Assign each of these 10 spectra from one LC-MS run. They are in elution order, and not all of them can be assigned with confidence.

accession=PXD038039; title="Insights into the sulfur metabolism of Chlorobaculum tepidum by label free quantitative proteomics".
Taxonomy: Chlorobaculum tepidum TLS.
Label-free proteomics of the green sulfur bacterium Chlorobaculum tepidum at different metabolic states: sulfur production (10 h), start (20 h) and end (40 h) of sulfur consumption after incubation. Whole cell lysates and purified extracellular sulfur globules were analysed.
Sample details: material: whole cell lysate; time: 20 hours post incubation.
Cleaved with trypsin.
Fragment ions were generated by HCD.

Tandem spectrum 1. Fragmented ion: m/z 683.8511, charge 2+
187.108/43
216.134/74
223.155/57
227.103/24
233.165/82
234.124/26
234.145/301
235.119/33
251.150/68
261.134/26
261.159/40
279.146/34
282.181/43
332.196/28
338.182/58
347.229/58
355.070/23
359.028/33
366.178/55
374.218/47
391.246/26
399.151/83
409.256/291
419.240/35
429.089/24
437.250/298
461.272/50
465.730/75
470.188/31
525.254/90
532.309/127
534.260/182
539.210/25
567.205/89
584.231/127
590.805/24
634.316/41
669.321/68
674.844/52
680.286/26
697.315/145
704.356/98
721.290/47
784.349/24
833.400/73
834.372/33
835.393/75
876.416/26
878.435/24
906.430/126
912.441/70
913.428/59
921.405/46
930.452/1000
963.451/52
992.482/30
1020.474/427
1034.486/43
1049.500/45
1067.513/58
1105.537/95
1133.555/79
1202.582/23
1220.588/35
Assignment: YTASEGSLPNLSK - favoured
Peaks accounted for: 216.134 [y2-18]; 234.145 [y2]; 347.229 [y3]; 461.272 [y4]; 674.844 [prec-18(2+)]; 878.435 [a9]; 906.430 [b9]; 1020.474 [b10]; 1133.555 [b11]; 1202.582 [b12-18]; 1220.588 [b12]

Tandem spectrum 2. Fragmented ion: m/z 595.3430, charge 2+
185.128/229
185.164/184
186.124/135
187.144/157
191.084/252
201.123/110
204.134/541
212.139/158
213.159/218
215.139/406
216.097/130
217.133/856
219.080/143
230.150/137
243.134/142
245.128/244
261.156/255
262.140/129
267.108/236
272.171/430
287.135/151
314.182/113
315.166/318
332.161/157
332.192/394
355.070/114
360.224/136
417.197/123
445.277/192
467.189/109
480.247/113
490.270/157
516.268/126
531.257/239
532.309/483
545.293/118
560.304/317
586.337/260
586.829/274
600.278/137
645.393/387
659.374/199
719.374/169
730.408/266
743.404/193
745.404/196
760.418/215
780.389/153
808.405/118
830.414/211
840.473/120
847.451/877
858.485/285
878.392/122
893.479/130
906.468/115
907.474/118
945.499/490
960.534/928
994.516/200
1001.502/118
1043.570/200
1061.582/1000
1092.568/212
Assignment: KTLSDISLQGK - secure
Calculated monoisotopic mass: 1188.6714 Da | Source protein: Phosphoglycerate kinase (pgk, Q8KAE1) | Organism: Chlorobaculum tepidum
Peaks accounted for: 186.124 [y2-18]; 187.144 [int. TL-28]; 201.123 [int. LS]; 204.134 [y2]; 212.139 [b2-18]; 215.139 [int. TL]; 230.150 [b2]; 314.182 [y3-18]; 315.166 [y3-17]; 332.192 [y3]; 417.197 [int. TLSD]; 445.277 [y4]; 532.309 [y5]; 545.293 [b5]; 586.337 [prec-18(2+)]; 586.829 [prec-17(2+)]; 645.393 [y6]; 745.404 [b7]; 760.418 [y7]; 847.451 [y8]; 858.485 [b8]; 960.534 [y9]; 1043.570 [b10]; 1061.582 [y10]

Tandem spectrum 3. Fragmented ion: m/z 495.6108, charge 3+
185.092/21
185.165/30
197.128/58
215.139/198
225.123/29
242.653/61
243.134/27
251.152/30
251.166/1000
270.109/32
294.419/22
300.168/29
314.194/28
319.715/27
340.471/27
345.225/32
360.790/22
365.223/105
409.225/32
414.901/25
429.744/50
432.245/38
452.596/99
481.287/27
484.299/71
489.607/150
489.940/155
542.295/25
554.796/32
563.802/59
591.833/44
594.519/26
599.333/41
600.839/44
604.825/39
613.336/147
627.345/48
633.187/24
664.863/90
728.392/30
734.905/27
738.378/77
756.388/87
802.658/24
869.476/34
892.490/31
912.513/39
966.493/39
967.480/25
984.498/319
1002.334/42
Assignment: EIVREELDGLRR - probable
Calculated monoisotopic mass: 1483.8107 Da | Source protein: Glutamate synthase, small subunit (gltD-1, Q8KF59) | Organism: Chlorobaculum tepidum
Peaks accounted for: 215.139 [a2]; 225.123 [b2-18]; 242.653 [y4-17(2+)]; 243.134 [b2]; 251.166 [y4(2+)]; 300.168 [y5-17(2+)]; 314.194 [y2-17]; 365.223 [y6(2+)]; 414.901 [y10(3+)]; 429.744 [y7(2+)]; 452.596 [y11(3+)]; 484.299 [y4-17]; 489.607 [prec-18(3+)]; 489.940 [prec-17(3+)]; 563.802 [y9-17(2+)]; 613.336 [y10-17(2+)]; 627.345 [b5]; 728.392 [a6]; 738.378 [b6-18]; 756.388 [b6]; 869.476 [b7]; 966.493 [b8-18]; 967.480 [b8-17]; 984.498 [b8]

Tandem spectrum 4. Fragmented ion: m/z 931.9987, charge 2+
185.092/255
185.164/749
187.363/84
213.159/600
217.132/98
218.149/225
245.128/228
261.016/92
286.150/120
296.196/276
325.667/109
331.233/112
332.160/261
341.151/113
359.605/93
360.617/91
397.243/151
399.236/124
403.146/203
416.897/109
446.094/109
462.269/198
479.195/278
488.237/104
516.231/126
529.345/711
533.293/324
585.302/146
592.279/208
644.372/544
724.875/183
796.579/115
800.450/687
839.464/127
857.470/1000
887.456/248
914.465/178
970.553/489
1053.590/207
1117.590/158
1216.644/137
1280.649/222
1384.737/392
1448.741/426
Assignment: IVTTPAYM(ox)LGPGISDIAK - secure
Calculated monoisotopic mass: 1861.9859 Da | Source protein: Es1 family protein (CT1680, Q8KBV2) | Organism: Chlorobaculum tepidum
Peaks accounted for: 185.164 [a2]; 213.159 [b2]; 218.149 [y2]; 296.196 [b3-18]; 331.233 [y3]; 332.160 [int. PAY]; 397.243 [b4-18]; 479.195 [int. PAYM(ox)]; 533.293 [y5]; 592.279 [int. PAYM(ox)L]; 724.875 [y14(2+)]; 800.450 [y8]; 839.464 [y9-18]; 857.470 [y9]; 970.553 [y10]; 1053.590 [y11-64]; 1117.590 [y11]; 1280.649 [y12]; 1384.737 [y14-64]; 1448.741 [y14]

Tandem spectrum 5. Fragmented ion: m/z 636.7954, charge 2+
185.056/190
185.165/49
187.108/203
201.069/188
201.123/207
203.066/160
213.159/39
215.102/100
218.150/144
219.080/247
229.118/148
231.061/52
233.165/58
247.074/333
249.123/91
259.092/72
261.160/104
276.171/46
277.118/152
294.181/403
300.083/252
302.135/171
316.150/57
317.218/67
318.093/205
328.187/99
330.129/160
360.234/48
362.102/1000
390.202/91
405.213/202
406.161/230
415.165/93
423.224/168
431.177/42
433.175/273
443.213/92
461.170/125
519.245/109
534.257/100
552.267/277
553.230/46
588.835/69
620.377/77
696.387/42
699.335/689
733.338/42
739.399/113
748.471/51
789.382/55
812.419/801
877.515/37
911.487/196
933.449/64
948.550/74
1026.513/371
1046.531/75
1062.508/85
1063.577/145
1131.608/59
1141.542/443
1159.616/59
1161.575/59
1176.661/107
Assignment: MDDVIFEEFK - secure
Calculated monoisotopic mass: 1271.5744 Da | Source protein: Transcription termination factor Rho (rho, Q8KFQ8) | Organism: Chlorobaculum tepidum
Peaks accounted for: 185.165 [int. VI-28]; 187.108 [int. DV-28]; 213.159 [int. VI]; 215.102 [int. DV]; 219.080 [a2]; 231.061 [int. DD]; 233.165 [int. IF-28]; 247.074 [b2]; 249.123 [int. FE-28]; 259.092 [int. EE]; 261.160 [int. IF]; 276.171 [y2-18]; 277.118 [int. FE]; 294.181 [y2]; 328.187 [int. DVI]; 330.129 [int. DDV]; 362.102 [b3]; 390.202 [int. IFE]; 405.213 [y3-18]; 406.161 [int. FEE]; 423.224 [y3]; 433.175 [a4]; 443.213 [int. DDVI]; 461.170 [b4]; 519.245 [int. IFEE]; 534.257 [y4-18]; 552.267 [y4]; 553.230 [int. FEEF]; 699.335 [y5]; 812.419 [y6]; 911.487 [y7]; 1026.513 [y8]; 1141.542 [y9]
Probable co-eluting peptide: DSDISDVLDAEKGFVVAK/3 at m/z 636.66, with 203.066 [b2]; 218.150 [y2]; 317.218 [y3]; 318.093 [b3]; 431.177 [b4]; 620.377 [y6]; 748.471 [y7]; 877.515 [y8]; 948.550 [y9]; 1063.577 [y10]; 1176.661 [y11]

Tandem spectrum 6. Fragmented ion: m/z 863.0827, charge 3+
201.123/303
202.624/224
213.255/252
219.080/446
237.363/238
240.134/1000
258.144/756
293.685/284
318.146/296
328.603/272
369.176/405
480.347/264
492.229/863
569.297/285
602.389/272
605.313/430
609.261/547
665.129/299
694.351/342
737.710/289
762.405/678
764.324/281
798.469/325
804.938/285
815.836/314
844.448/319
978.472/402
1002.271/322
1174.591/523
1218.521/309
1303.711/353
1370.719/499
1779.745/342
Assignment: TM(ox)HHFGQSFQPVPVTDPFEELK - uncertain
Peaks accounted for: 609.261 [b10(2+)]; 762.405 [y6]; 978.472 [y8]; 1174.591 [y10]; 1370.719 [y12]

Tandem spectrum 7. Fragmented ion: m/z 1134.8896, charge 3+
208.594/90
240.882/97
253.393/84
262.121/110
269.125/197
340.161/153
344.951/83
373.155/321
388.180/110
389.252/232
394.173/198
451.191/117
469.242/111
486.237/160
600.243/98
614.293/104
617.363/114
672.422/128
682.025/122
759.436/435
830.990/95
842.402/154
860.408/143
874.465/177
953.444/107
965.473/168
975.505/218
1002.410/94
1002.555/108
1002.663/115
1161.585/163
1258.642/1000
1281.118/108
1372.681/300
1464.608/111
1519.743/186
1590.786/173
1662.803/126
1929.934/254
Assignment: TGLSQSQASPM(ox)QIQPGNAAFNPWTDAALDTIR - probable
Calculated monoisotopic mass: 3401.6310 Da | Source protein: Uncharacterized protein (CT0912, Q8KDY2) | Organism: Chlorobaculum tepidum
Peaks accounted for: 269.125 [int. PGN]; 340.161 [int. PGNA]; 373.155 [int. PM(ox)Q]; 389.252 [y3]; 469.242 [b5-18]; 486.237 [int. PM(ox)QI]; 614.293 [int. PM(ox)QIQ]; 617.363 [y5]; 759.436 [y7]; 842.402 [b9-18]; 860.408 [b9]; 874.465 [y8]; 965.473 [y18(2+)]; 975.505 [y9]; 1161.585 [y10]; 1258.642 [y11]; 1372.681 [y12]; 1519.743 [y13]; 1590.786 [y14]; 1929.934 [y18]

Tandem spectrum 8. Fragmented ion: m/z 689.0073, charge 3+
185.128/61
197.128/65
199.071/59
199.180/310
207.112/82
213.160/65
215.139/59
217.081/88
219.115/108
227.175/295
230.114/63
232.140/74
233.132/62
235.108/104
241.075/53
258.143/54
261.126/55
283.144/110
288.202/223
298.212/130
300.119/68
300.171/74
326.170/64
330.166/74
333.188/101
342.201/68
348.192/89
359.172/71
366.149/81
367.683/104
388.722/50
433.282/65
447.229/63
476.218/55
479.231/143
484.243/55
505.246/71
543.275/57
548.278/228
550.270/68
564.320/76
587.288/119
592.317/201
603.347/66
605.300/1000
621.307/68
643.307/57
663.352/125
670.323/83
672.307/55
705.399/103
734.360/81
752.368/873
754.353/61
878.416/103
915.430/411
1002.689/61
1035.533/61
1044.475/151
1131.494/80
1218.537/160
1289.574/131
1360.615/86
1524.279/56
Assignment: ILAYMIAASSEYFGTNTGR - secure
Calculated monoisotopic mass: 2063.9986 Da | Source protein: DUF4136 domain-containing protein (CT1157, Q8KD97) | Organism: Chlorobaculum tepidum
Peaks accounted for: 185.128 [int. LA]; 199.071 [int. SE-18]; 199.180 [a2]; 207.112 [int. AY-28]; 217.081 [int. SE]; 227.175 [b2]; 230.114 [int. AAS]; 232.140 [y2]; 235.108 [int. AY]; 298.212 [b3]; 333.188 [y3]; 348.192 [int. LAY]; 366.149 [int. AYM]; 367.683 [y7-18(2+)]; 447.229 [y4]; 479.231 [int. LAYM]; 548.278 [y5]; 564.320 [a5]; 587.288 [y6-18]; 592.317 [b5]; 605.300 [y6]; 705.399 [b6]; 734.360 [y7-18]; 752.368 [y7]; 915.430 [y8]; 1044.475 [y9]; 1218.537 [y11]; 1289.574 [y12]; 1360.615 [y13]

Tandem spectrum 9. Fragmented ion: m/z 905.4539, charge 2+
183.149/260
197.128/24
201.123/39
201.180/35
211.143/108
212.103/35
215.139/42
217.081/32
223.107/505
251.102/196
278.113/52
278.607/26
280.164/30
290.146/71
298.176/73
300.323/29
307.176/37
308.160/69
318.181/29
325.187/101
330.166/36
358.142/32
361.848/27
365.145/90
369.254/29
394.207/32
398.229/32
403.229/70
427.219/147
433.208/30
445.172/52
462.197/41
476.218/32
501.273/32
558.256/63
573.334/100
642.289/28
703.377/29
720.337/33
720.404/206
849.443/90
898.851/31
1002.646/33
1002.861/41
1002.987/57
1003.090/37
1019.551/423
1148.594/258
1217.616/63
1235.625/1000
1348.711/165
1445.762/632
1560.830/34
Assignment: SYNPISEIGEFGLIDR - secure
Calculated monoisotopic mass: 1808.8945 Da | Source protein: Thiamine-monophosphate kinase (thiL, Q8KFX1) | Organism: Chlorobaculum tepidum
Peaks accounted for: 183.149 [int. PI-28]; 201.123 [int. IS]; 211.143 [int. PI]; 212.103 [int. NP]; 217.081 [int. SE]; 223.107 [a2]; 251.102 [b2]; 278.113 [int. YN]; 280.164 [int. PIS-18]; 290.146 [y2]; 298.176 [int. PIS]; 318.181 [int. FGL]; 325.187 [int. NPI]; 330.166 [int. ISE]; 365.145 [b3]; 403.229 [y3]; 427.219 [int. PISE]; 445.172 [b4-17]; 462.197 [b4]; 501.273 [y9-18(2+)]; 558.256 [b5-17]; 573.334 [y5]; 703.377 [y6-17]; 720.404 [y6]; 849.443 [y7]; 1019.551 [y9]; 1148.594 [y10]; 1217.616 [y11-18]; 1235.625 [y11]; 1348.711 [y12]; 1445.762 [y13]

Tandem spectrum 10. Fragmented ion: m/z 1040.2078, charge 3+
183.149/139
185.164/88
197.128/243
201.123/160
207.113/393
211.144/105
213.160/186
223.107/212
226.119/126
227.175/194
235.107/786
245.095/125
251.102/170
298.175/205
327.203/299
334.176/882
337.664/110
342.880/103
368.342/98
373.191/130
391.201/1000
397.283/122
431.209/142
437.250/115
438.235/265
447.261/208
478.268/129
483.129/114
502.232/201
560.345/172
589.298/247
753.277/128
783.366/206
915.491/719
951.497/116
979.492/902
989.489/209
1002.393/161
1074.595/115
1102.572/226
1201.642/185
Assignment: AYVLIDEQGLVLLSYSDFLPVTYQPM(ox)K - probable
Calculated monoisotopic mass: 3117.5984 Da | Source protein: thioredoxin-dependent peroxiredoxin (bcp-2, Q8KAZ7) | Organism: Chlorobaculum tepidum
Peaks accounted for: 183.149 [int. LP-28]; 185.164 [int. VL-28]; 197.128 [int. PV]; 201.123 [int. LS]; 207.113 [a2]; 211.144 [int. LP]; 213.160 [int. VL]; 223.107 [int. SY-28]; 226.119 [int. QP]; 227.175 [int. LI]; 235.107 [b2]; 245.095 [int. PM(ox)]; 251.102 [int. SY]; 298.175 [int. PVT]; 327.203 [y3-64]; 334.176 [b3]; 373.191 [y3-18]; 391.201 [y3]; 447.261 [b4]; 502.232 [y4-17]; 560.345 [b5]; 589.298 [int. PVTYQ]; 783.366 [y6]; 915.491 [y8-64]; 979.492 [y8]; 989.489 [b9]; 1102.572 [b10]; 1201.642 [b11]